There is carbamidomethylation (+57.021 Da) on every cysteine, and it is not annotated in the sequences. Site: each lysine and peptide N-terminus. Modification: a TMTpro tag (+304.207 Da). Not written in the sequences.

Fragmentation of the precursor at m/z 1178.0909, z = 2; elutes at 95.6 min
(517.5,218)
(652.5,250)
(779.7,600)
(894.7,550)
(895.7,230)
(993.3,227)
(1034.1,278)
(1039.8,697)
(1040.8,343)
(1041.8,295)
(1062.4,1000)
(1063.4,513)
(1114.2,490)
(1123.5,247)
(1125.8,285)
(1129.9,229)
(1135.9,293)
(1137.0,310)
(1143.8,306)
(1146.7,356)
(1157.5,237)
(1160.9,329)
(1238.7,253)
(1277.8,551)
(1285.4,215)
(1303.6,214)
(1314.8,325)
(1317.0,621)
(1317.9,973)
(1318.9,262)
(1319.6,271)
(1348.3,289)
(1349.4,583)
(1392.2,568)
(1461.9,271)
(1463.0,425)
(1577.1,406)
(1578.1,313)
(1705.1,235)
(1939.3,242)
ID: LVFDDFCDSSNVSNK (90%)
Calculated monoisotopic mass: 2354.1710 Da | Precursor error: -1.6 ppm | Cleavages seen: 6 of 14 | Species: Homo sapiens | Observed mass: 2354.167 Da
Assignments: b2 at 517.5, y3 at 652.5, b4 at 779.7, b5 at 894.7, b5 isotope at 895.7, y7 at 1039.8, y7 isotope at 1040.8, b6 at 1041.8, y9 at 1314.8, y10 at 1461.9, y11 at 1577.1, y11 isotope at 1578.1

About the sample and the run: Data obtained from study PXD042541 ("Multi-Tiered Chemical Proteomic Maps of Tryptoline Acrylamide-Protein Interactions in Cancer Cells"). Taxon: Homo sapiens. The sample: strain: Ramos; material: cells. The proteins underwent trypsin digestion. The data were collected using CID fragmentation. Fragment tolerance: 0.5 m/z.